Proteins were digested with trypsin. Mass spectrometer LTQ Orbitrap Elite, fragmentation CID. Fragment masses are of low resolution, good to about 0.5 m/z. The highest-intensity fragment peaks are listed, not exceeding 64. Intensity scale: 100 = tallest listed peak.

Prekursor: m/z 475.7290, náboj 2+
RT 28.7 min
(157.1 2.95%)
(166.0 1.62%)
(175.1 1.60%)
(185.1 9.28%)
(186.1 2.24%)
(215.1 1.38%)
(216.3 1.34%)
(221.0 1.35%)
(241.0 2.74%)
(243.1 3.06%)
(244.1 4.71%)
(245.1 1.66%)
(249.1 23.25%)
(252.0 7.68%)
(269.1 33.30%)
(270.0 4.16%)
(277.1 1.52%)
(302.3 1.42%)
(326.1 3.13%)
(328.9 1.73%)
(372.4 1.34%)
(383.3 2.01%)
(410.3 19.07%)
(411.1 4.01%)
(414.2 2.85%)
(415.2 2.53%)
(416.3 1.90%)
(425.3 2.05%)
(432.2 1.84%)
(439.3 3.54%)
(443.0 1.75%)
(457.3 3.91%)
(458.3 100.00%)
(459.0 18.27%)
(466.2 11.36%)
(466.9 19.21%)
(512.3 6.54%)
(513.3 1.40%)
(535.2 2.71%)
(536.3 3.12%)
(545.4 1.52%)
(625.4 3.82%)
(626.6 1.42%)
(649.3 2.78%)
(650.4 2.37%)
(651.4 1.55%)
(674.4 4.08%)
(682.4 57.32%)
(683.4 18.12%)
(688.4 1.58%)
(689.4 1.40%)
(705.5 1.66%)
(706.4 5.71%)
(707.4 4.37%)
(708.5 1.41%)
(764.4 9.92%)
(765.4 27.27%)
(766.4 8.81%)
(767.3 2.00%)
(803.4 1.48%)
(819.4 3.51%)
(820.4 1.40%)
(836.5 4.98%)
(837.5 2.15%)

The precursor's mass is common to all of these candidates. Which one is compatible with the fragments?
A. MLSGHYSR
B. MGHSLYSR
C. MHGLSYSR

MHGLSYSR, candidate C.

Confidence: 99%
Annotation: 425.3 y(3); 512.3 y(4); 625.4 y(5); 682.4 y(6); 819.4 y(7); 410.3 y(7)++; 269.1 b(2); 326.1 b(3); 439.3 b(4); 157.1 y(1)-H2O; 244.1 y(2)-H2O; 466.9 parent-H2O++; 513.3 y(4) 13C; 626.6 y(5) 13C; 683.4 y(6) 13C; 820.4 y(7) 13C